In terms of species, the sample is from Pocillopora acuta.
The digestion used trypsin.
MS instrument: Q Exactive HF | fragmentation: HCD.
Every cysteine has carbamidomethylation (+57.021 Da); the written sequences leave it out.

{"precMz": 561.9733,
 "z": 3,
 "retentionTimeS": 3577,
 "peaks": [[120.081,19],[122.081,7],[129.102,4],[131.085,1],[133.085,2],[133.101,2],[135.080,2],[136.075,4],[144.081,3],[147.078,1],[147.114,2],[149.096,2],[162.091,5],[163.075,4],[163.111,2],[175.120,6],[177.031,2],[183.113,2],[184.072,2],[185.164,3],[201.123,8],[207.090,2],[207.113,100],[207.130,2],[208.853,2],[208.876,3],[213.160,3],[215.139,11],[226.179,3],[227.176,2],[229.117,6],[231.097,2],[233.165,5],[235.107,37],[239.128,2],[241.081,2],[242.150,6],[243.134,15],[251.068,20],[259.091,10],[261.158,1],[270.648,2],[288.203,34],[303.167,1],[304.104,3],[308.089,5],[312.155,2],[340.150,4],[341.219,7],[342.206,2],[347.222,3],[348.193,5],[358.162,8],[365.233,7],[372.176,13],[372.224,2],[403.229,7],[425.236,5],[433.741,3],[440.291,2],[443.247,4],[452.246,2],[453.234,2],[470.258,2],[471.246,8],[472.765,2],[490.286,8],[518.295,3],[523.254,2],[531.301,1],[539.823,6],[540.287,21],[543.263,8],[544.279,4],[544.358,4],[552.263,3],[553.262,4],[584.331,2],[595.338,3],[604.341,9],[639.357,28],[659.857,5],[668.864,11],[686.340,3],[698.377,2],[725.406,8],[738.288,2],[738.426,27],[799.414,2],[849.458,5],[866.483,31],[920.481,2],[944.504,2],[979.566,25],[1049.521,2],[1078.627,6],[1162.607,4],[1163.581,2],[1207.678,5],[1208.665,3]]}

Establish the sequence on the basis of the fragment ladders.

The precursor is at m/z 561.9733, its charge is 3+, and its neutral mass is 1682.898 Da.

y series from the C-terminal end, starting value H2O + H+ (19.018):
y1 175.120: +156.102 = R
y2 288.203: +113.083 = L/I
y3 403.229: +115.026 = D
y4 540.287: +137.058 = H
y5 639.357: +99.070 = V
y6 738.426: +99.069 = V
y7 866.483: +128.057 = Q
y8 979.566: +113.083 = L/I
y9 1078.627: +99.061 = V
y10 1207.678: +129.051 = E
Subtracting the last y ion from MH+: 476.23 = an unassigned stretch

The b-ion series, read from the N-terminus, with a start of 1.007 (one proton):
b2 235.107: +234.100 = possibly A + Y, or F + S, or H + P
b3 348.193: +113.086 = L/I

From b 348.193, y 1207.678 and the neutral mass: 129.04 = E

Putting the steps together: (234.100 Da)LEEVLQVVHDLR. This is not a full sequence. Any L could be I.

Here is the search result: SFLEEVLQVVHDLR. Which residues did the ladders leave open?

SF weighs 234.100, for the gap of 234.100.
Calculated mass 1682.899 Da; observed 1682.898 Da.

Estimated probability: 0.99
Annotation: 175.12 [y1], 288.20 [y2], 403.23 [y3], 540.29 [y4], 270.65 [y4(2+)], 639.36 [y5], 738.43 [y6], 866.48 [y7], 433.74 [y7(2+)], 979.57 [y8], 490.29 [y8(2+)], 1078.63 [y9], 539.82 [y9(2+)], 1207.68 [y10], 604.34 [y10(2+)], 668.86 [y11(2+)], 725.41 [y12(2+)], 235.11 [b2], 348.19 [b3], 523.25 [y4-NH3], 849.46 [y7-NH3], 425.24 [y7-NH3(2+)], 595.34 [y10-H2O(2+)], 659.86 [y11-H2O(2+)], 207.11 [a2], 185.16 [int. VL-CO], 201.12 [int. EV-CO], 213.16 [int. VL], 215.14 [int. LE-CO], 229.12 [int. EV], 231.10 [int. EE-CO], 233.17 [int. FL-CO], 241.08 [int. EE-H2O], 242.15 [int. LQ], 243.13 [int. LE], 259.09 [int. EE], 261.16 [int. FL], 340.15 [int. EEV-H2O], 341.22 [int. VLQ], 358.16 [int. EEV], 372.18 [int. LEE], 470.26 [int. EVLQ], 471.25 [int. LEEV], 120.08 [imm(F)]